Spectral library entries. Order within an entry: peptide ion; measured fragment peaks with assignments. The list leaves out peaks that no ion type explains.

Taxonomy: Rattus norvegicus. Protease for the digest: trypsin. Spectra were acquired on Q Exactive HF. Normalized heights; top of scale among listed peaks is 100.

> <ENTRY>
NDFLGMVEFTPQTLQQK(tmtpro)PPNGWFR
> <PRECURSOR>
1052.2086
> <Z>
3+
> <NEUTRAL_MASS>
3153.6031
MZ | rel. int. % | Ion
:--- | :--- | :---
873.437 | 100 | y7
2001.100 | 98 | y14
377.146 | 49 | b3
120.081 | 41 | imm F
230.077 | 31 | b2
1561.858 | 20 | y10
1305.740 | 18 | y8
1775.988 | 17 | y12
1433.800 | 14 | y9
1983.075 | 14 | y14-18
1674.941 | 13 | y11
856.410 | 11 | y7-17
2360.240 | 9 | y17-18
776.384 | 7 | y6
547.251 | 7 | b5
202.082 | 7 | a2
175.119 | 6 | y1
1904.048 | 6 | y13
530.225 | 6 | b5-17
327.166 | 6 | internal TPQ
305.215 | 5 | intact tag
678.292 | 5 | b6
2084.130 | 5 | y15-18
226.119 | 5 | internal PQ
1544.832 | 5 | y10-17
360.119 | 5 | b3-17
229.118 | 4 | internal VE
2647.375 | 4 | b21
565.288 | 4 | y4
359.136 | 4 | b3-18
490.230 | 4 | b4
318.181 | 4 | internal FLG
2231.195 | 3 | y16-18
309.156 | 3 | internal PPN
288.138 | 3 | internal GMV
349.151 | 3 | a3
322.188 | 3 | y2
Certainty: confident, 99%

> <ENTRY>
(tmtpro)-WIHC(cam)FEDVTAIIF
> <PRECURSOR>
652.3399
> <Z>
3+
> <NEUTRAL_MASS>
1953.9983
MZ | rel. int. % | Ion
:--- | :--- | :---
1292.605 | 100 | b7
1474.711 | 69 | b9-18
1177.578 | 23 | b6
1391.673 | 18 | b8
741.437 | 17 | b3
901.467 | 16 | b4
1363.679 | 14 | a8
120.081 | 12 | imm F
1048.536 | 10 | b5
604.378 | 10 | b2
1492.722 | 8 | b9
166.086 | 7 | y1
1563.758 | 7 | b10
873.472 | 6 | a4
279.170 | 6 | y2
1545.748 | 5 | b10-18
491.294 | 4 | b1
1020.540 | 4 | a5
1274.595 | 3 | b7-18
1149.583 | 3 | a6
552.176 | 3 | internal C(cam)FED
110.071 | 3 | imm H
713.442 | 2 | a3
308.107 | 1 | internal C(cam)F
1373.662 | 1 | b8-18
437.149 | 1 | internal C(cam)FE
1464.727 | 1 | y12
280.111 | 1 | internal C(cam)F-28
Certainty: confident, 99%